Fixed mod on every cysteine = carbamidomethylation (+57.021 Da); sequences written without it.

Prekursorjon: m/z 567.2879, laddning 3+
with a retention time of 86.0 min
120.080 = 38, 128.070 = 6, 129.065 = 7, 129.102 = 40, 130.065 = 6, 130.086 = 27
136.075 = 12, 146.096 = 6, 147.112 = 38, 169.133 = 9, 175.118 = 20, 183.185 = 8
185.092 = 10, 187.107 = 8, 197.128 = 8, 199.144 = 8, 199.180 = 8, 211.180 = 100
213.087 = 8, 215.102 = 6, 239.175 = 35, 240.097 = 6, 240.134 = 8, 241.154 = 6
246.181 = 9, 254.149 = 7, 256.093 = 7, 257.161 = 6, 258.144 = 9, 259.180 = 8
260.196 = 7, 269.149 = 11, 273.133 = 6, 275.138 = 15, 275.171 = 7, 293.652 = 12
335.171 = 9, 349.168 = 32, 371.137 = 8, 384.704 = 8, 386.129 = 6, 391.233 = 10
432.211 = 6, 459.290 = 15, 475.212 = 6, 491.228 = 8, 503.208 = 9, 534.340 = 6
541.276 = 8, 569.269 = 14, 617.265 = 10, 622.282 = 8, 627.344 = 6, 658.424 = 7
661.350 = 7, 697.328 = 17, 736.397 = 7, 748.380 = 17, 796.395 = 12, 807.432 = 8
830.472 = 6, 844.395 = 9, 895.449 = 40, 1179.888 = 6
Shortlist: {"[Delta:H(2)C(2)]-LEYHQVIQQMEQK": "high, 90%"}
Modified residues: an acetaldehyde adduct on the N-terminus
Monoisotopic mass: 1698.8399 Da
Mass error: +1.1 ppm
Intensity explained: 30%
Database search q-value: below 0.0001
Protein: Nucleobindin-2 (NUCB2, P80303)
Species: Homo sapiens
Residues whose order the peaks leave open: L1-E2, I7-E11
Annotated peaks: 129.10 y1-H2O, 130.09 y1-NH3, 136.08 imm(Y), 147.11 y1, 241.15 a2, 257.16 y2-H2O, 258.14 y2-NH3, 269.15 b2, 275.17 y2, 349.17 b5²⁺, 432.21 b3, 541.28 a4, 569.27 b4, 697.33 b5, 796.40 b6

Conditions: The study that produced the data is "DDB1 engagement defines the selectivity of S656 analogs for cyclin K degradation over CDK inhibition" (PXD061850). Organism: Homo sapiens. The sample: strain: OCI-AML5; material: cells. Digestion protease: trypsin. The instrument in this experiment was Q Exactive HF; ions were fragmented by HCD.